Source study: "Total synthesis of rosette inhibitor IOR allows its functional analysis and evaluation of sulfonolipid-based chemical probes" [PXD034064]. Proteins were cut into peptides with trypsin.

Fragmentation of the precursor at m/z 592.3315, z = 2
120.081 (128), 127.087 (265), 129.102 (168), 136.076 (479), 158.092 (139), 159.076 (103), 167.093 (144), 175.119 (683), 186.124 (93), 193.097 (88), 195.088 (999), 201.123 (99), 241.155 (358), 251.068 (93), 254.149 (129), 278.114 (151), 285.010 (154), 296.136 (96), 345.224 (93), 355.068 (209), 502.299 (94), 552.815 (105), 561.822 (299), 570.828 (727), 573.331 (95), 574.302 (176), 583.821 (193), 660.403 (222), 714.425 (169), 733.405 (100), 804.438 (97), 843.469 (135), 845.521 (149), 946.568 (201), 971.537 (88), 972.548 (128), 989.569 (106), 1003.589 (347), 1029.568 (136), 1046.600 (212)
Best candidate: HGTGK(carb)TSLLAR
Reliability: 85%
Modifications: carbamylation on K5
Elemental formula: C49H86N18O16
Backbone bonds with an ion: 5 of 10
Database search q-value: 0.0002
Protein: DUF4062 domain-containing protein (PTSG_10922, F2URE3)
Protein's organism: Salpingoeca rosetta
Neutral mass: 1182.648 Da
Stretches of unproven order: G4-K5, T6-A10
Peaks accounted for:
mz,ion
195.088,b2
175.119,y1
660.403,y6
1046.600,y10
583.821,p-NH3++
167.093,a2
158.092,y1-NH3
1029.568,y10-NH3
972.548,y9-NH3
989.569,y9
296.136,b3